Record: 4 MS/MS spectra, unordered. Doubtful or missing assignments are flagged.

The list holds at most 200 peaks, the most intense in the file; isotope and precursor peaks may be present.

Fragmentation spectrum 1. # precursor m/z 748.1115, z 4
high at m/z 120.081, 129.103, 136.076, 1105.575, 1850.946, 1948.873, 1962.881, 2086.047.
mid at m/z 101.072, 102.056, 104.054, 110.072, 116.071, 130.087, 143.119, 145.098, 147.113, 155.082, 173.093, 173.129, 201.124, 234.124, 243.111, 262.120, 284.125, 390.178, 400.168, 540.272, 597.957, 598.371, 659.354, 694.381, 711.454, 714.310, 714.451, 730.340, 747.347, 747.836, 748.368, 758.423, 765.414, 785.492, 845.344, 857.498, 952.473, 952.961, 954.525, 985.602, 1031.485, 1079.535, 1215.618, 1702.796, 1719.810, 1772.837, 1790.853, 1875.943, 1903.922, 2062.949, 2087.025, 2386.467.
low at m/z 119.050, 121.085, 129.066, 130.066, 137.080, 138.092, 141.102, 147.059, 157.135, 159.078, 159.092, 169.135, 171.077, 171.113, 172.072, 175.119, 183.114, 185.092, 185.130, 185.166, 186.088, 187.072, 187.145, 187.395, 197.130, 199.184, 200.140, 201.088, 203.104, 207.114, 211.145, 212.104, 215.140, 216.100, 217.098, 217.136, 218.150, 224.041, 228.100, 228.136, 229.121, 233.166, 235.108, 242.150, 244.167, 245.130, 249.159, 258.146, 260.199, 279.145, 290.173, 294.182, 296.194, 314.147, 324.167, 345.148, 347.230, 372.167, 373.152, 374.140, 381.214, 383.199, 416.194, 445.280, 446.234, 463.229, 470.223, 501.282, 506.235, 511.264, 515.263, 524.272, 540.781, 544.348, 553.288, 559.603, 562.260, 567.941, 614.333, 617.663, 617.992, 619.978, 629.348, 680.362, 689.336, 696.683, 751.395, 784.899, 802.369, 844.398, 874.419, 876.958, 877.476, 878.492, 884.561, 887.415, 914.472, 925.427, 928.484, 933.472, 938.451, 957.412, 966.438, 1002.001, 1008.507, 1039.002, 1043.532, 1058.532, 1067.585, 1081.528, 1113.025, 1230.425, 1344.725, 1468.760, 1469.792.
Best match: RPEDTDMVIFRENTEDIYAGIE(me)YAK - 0.35
Measured neutral mass: 2988.417 Da
Matched peaks: b16 = 1948.873 | Imm-Y = 136.076 | Imm-F = 120.081 | y1-18 = 129.103 | y1 = 147.113 | y6 = 694.381 | y2-17 = 201.124 | y7 = 765.414 | Imm-E = 102.056 | b17^2+ = 1031.485 | y1-17 = 130.087 | Imm-M = 104.054 | b6 = 714.310 | b7 = 845.344 | int AGI = 242.150 | y8 = 928.484 | y2-18 = 200.140 | y3 = 381.214 | y2 = 218.150 | b16-17^2+ = 966.438 | b14-17^2+ = 844.398 | Imm-F iso1 = 121.085 | b18^2+ = 1113.025 | b3 = 383.199 | Imm-Y iso1 = 137.080 | y4 = 524.272

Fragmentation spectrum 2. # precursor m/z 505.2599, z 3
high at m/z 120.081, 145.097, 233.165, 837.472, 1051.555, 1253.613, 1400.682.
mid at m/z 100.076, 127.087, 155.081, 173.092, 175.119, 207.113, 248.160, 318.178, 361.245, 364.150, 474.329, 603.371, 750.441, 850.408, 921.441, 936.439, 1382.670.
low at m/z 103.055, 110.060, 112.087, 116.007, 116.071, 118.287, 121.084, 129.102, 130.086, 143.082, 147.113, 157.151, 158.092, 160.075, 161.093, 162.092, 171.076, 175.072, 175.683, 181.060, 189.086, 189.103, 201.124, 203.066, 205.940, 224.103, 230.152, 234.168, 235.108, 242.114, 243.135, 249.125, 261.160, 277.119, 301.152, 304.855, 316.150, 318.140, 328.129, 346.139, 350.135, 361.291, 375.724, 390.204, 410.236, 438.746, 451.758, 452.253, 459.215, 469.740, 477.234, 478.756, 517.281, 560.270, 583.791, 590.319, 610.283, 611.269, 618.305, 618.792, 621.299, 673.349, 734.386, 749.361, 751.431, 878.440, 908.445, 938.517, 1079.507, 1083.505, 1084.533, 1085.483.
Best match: LFSDIATRYEE(me)R - 0.90
Chemical formula: C67H104N18O22 | Organism: Bacillus subtilis | Measured neutral mass: 1512.758 Da
Matched peaks: y10 = 1253.613 | Imm-F = 120.081 | y8 = 1051.555 | y11 = 1400.682 | a2 = 233.165 | int AT-28 = 145.097 | y2 = 318.178 | int AT = 173.092 | y1 = 175.119 | int FS-28 = 207.113 | y7-17 = 921.441 | int AT-18 = 155.081 | y11-18 = 1382.670 | y6-17 = 850.408 | int FS = 235.108 | b2 = 261.160 | y7^2+ = 469.740 | y9^2+ = 583.791 | a2 iso1 = 234.168 | Imm-F iso1 = 121.084 | y10-18^2+ = 618.305 | y4 = 610.283 | int FSD = 350.135 | int SD = 203.066 | int SDI = 316.150 | Imm-R-17 = 112.087 | y1-17 = 158.092 | y2-17 = 301.152 | int SD-28 = 175.072 | y10-17^2+ = 618.792 | y5-17 = 749.361

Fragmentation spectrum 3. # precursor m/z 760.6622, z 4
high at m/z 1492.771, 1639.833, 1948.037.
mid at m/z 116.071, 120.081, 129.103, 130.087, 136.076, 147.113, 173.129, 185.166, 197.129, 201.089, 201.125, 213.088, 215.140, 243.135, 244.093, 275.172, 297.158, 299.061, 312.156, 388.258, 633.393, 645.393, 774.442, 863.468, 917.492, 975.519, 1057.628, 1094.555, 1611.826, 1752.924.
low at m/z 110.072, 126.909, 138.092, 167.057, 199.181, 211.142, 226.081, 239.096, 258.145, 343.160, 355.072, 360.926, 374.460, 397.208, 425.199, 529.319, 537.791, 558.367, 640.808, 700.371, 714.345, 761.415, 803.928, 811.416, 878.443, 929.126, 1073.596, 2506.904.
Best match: VLKEENIEHGTIEFIITVGE(me)ESGLIGAK - 0.35
Measured neutral mass: 3038.620 Da
Matched peaks: b14 = 1639.833 | b13 = 1492.771 | y19 = 1948.037 | b15 = 1752.924 | Imm-F = 120.081 | b17-17^2+ = 975.519 | y1-18 = 129.103 | y3 = 275.172 | a2 = 185.166 | y8 = 774.442 | int TI = 215.140 | int TI-18 = 197.129 | y7 = 645.393 | y4 = 388.258 | y9 = 917.492 | int EN = 244.093 | y1 = 147.113 | y1-17 = 130.087 | int GE(me) = 201.089 | y2-17 = 201.125 | int IE = 243.135 | Imm-H = 110.072 | y3-17 = 258.145 | y11 = 1073.596 | b14-18^2+ = 811.416 | y6 = 558.367 | y3^2+ = 138.092 | b9-18^2+ = 537.791 | int EN-18 = 226.081

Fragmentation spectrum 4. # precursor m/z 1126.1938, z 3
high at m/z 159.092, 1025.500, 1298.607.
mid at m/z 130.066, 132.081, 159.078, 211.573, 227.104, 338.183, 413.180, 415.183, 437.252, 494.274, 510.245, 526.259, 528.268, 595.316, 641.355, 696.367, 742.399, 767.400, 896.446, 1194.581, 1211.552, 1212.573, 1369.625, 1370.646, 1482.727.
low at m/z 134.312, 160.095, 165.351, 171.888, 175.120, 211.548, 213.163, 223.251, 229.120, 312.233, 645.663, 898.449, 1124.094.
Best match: ADIDLLTSGADFDM(ox)PEWLASWEEATTGVYR at M+1 - 0.85; or ADIDLLTSGADFDMPEW(ox)LASWEEATTGVYR at M+1 - 0.10
Positional isomers that this scan does not fully resolve.
Chemical formula: C150H219N35O52S | Organism: Bacillus subtilis | Measured neutral mass: 3375.560 Da (M+1 peak)
Matched peaks (best match): Imm-W = 159.092 | y9 = 1025.500 | y11 = 1298.607 | y2 = 338.183 | b4 = 415.183 | b5 = 528.268 | int PE = 227.104 | y12 = 1369.625 | y4 = 494.274 | y8 = 896.446 | y5 = 595.316 | int PEW = 413.180 | y7 = 767.400 | y10 = 1211.552 | b7 = 742.399 | b6 = 641.355 | a2 = 159.078 | y13 = 1482.727 | y3 = 437.252 | y6 = 696.367 | y1 = 175.120 | int DI = 229.120 | Imm-W iso1 = 160.095

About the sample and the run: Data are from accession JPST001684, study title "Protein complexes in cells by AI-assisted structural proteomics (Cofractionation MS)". Biological source: Bacillus subtilis subsp. subtilis str. 168. Digest: trypsin. The instrument was Q Exactive.